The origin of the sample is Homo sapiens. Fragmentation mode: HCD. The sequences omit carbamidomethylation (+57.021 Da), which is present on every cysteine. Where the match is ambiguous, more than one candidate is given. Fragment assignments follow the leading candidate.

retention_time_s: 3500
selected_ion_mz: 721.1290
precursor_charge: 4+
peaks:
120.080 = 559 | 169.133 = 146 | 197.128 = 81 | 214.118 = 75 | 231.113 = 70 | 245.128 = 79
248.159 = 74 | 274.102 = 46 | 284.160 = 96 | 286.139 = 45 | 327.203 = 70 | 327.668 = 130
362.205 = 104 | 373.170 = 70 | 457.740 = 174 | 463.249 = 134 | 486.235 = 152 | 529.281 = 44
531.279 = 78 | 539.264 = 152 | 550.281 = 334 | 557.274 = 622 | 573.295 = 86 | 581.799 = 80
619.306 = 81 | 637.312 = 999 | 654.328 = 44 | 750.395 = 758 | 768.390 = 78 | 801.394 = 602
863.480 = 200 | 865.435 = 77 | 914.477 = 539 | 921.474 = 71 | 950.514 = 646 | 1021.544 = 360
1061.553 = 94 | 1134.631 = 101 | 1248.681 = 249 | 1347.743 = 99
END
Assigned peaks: immonium F at 120.08; a2 at 169.13; b2 at 197.13; internal-VN at 214.12; internal-PF at 245.13; y2 at 248.16; internal-SGE at 274.10; b3 at 284.16; internal-GEV at 286.14; internal-VNL at 327.20; y3 at 362.21; internal-SGEV at 373.17; y4 at 463.25; b5 at 486.24; a6 at 529.28; b6-H2O at 539.26; y5 at 550.28; b6 at 557.27; y6-H2O at 619.31; y6 at 637.31; b7 at 654.33; y7 at 750.40; b8 at 801.39; y8 at 863.48; b9 at 914.48; y9 at 950.51; y10 at 1021.54; b10 at 1061.55; y11 at 1134.63; y12 at 1248.68; y13 at 1347.74
Best hit: PVSMAAPFIFTSGEVVNLASLISSTNTK
Estimated confidence: confident
Modifications: none
Calculated monoisotopic mass: 2880.4943 Da
Precursor mass error: -2.6 ppm
Share of listed intensity explained: 90%
Protein match: GA-binding protein subunit beta-2 (GABPB2, Q8TAK5)
Protein positions: 177-204
Observed mass: 2880.487 Da
Stretches of unproven order: P1-V2, M4-A5, T11-V15, T27-K28